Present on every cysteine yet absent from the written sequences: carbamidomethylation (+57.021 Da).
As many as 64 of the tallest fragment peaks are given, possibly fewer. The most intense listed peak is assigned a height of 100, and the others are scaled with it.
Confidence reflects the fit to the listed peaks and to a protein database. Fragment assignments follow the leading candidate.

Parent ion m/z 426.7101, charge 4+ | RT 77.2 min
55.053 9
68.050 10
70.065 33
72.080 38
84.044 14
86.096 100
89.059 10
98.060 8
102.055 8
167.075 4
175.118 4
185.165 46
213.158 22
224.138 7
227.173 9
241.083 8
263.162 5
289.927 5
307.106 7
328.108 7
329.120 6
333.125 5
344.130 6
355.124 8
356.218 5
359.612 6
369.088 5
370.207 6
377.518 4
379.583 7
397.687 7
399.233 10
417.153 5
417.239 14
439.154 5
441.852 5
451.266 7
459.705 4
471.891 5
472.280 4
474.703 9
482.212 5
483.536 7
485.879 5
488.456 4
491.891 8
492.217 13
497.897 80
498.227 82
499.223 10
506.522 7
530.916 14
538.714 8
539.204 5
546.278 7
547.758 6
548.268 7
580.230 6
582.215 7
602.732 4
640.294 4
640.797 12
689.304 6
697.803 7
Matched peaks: imm(P) at 70.07 | imm(V) at 72.08 | imm(E-H2O) at 84.04 | imm(L/I) at 86.10 | imm(E) at 102.06 | y1 at 175.12 | a2 at 185.17 | b2 at 213.16 | internal-PDD at 328.11 | y6-NH3^2 at 370.21 | y3-H2O at 399.23 | y3 at 417.24 | y8-NH3^2 at 482.21 | y4 at 546.28 | y11^2 at 640.29 | y12-NH3^2 at 689.30 | y12^2 at 697.80
Top candidate: IVPDDALGEPLEEIR + a calcium ion in place of two protons (+37.947 Da) (site open) [less likely, 35%]; else other [more likely than not, 65%]

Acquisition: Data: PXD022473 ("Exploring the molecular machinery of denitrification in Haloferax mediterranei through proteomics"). In terms of species, the sample is from Haloferax mediterranei ATCC 33500. Enzyme used for proteolysis: trypsin. Ion dissociation was performed by CID.